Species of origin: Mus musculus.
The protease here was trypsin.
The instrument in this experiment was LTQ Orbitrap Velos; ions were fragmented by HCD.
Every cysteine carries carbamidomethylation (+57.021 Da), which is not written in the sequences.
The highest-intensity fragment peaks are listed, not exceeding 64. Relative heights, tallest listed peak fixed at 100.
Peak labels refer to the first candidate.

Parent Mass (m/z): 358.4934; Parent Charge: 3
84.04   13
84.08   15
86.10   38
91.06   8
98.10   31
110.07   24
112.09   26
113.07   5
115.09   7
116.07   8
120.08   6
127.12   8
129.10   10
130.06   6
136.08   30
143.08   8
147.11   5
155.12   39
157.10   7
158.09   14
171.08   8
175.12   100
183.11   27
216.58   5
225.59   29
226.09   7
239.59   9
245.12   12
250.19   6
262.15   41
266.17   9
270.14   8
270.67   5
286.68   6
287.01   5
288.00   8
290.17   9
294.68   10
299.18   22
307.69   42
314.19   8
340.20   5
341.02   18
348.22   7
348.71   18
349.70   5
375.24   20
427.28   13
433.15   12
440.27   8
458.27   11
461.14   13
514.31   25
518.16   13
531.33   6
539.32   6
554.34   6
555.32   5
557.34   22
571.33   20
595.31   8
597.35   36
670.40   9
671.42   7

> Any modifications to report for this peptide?
Affirmative: cyclisation to pyroglutamate on the N-terminus.

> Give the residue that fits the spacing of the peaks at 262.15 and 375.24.
The match is leucine or isoleucine (L/I): gap 113.09, residue mass 113.08.

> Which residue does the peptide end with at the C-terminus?
That is arginine (R).

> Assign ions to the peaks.
y1 175.12, y2 262.15, y3 375.24, y5 595.31, y1-NH3 158.09, y2-NH3 245.12, b4-H2O 461.14, b5-H2O 518.16, a1 84.04, immonium L/I 86.10, immonium H 110.07, immonium R-NH3 112.09, immonium Y 136.08

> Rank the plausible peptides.
(pyro)-QDDHGYISR
Est. probability: 99%

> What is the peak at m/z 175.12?
The signal at m/z 175.12 corresponds to y1, namely the last residue (R), charge 1+.

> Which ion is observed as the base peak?
For m/z 175.12, the assignment is y1: the last residue (R), charge 1+.

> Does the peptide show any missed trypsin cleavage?
Zero missed sites.